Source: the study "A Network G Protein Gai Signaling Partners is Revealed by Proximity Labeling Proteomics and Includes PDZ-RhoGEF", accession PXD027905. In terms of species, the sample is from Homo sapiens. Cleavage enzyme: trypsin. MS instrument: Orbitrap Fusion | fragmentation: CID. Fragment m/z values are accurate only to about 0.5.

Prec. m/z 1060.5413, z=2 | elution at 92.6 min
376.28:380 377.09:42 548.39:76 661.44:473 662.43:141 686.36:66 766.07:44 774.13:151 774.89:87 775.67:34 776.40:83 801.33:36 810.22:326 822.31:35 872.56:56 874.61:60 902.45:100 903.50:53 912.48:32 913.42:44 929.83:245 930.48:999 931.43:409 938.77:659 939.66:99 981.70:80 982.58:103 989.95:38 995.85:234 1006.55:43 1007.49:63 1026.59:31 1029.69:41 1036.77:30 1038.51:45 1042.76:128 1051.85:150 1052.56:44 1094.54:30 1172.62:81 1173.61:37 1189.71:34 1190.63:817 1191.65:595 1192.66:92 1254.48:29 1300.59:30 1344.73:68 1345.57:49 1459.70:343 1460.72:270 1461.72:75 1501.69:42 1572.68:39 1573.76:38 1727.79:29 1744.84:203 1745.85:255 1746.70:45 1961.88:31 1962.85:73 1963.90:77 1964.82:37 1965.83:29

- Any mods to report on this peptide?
  Yes, list acetylation on the N-terminus, a TMT 6/10/11-plex tag on K6 and a TMT 6/10/11-plex tag on K15.

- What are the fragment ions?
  {"y1": 376.28, "y3": 548.39, "y4": 661.44, "y5": 776.40, "y7": 1006.55, "y9": 1190.63, "y11++": 810.22, "y12++": 874.61, "y13++": 938.77, "y14++": 995.85, "b6": 930.48, "b10": 1344.73, "b11": 1459.70, "b12": 1572.68, "b14": 1744.84, "y9-H2O": 1172.62, "b6-H2O": 912.48, "b6-NH3": 913.42, "b14-NH3": 1727.79, "a6": 902.45, "prec-H2O++": 1051.85, "y1 13C": 377.09, "y4 13C": 662.43, "b6 13C": 931.43, "y9 13C": 1191.65, "b10 13C": 1345.57, "b11 13C": 1460.72, "b12 13C": 1573.76, "b14 13C": 1745.85}

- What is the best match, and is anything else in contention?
  [+42.0106]-SDQEAK[+229.1629]PSTEDLGDK[+229.1629]
Estimated confidence: very strong

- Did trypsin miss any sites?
  None were missed.